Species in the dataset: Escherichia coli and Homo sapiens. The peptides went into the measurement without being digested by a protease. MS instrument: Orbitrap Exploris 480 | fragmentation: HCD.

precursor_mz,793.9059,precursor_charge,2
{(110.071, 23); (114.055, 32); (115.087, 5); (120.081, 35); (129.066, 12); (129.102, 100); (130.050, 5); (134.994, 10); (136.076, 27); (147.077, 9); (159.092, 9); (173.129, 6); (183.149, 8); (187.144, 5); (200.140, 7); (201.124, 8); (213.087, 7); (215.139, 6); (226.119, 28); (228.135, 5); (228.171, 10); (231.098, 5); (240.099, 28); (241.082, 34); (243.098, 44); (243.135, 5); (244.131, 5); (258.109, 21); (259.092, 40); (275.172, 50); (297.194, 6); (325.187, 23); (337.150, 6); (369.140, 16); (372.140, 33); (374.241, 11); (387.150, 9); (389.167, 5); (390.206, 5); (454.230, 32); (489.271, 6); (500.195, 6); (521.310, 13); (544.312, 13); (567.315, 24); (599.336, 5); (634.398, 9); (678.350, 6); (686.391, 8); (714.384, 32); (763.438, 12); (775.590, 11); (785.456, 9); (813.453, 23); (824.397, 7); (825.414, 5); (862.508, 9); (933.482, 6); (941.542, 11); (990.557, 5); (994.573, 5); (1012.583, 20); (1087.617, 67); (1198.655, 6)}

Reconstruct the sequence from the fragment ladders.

Precursor neutral mass is 1585.797 Da (m/z 793.9059, charge state 2+).

y series | from C-terminus | start H2O + H+ (19.018):
y? 147.077: +128.059 = a gap that may be Q, or A + G (this step gives no order)
y? 275.172: +128.095 = K
y? 374.241: +99.069 = V
y? 521.310: +147.069 = F
y? 634.398: +113.088 = L/I
y? 763.438: +129.040 = E
y? 862.508: +99.070 = V
y? 990.557: +128.049 = Q
y? 1087.617: +97.060 = P
How far from the last y ion to MH+? 499.19 = a stretch that the mass alone does not identify

Starting from a proton (1.007), the b series reads from the N-terminus:
b1 114.055: +113.048 = A with the terminal +42.01
b2 243.098: +129.043 = E
b3 372.140: +129.042 = E
b4 500.195: +128.055 = Q

These singly charged ions give only part of the sequence: [+42.0106]-AEEQPQVELFVK[128.059 Da]. L = Leu or Ile.

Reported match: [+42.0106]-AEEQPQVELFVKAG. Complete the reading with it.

128.059 = AG (calculated 128.059)
Whole peptide: calculated 1585.799 Da, measured 1585.797.

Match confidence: 0.99
Interpreted peaks: 114.055 (b1), 120.081 (immonium F), 129.066 (y2-H2O), 147.077 (y2), 243.098 (b2), 275.172 (y3), 325.187 (int. PQV), 369.140 (int. EEQ-H2O), 372.140 (b3), 374.241 (y4), 387.150 (int. EEQ), 390.206 (int. ELF), 454.230 (int. PQVE), 489.271 (int. VELF), 500.195 (b4), 521.310 (y5), 544.312 (y10++), 567.315 (int. PQVEL), 599.336 (y11-H2O++), 634.398 (y6), 714.384 (int. PQVELF), 763.438 (y7), 862.508 (y8), 990.557 (y9), 1087.617 (y10), 1198.655 (y11-NH3)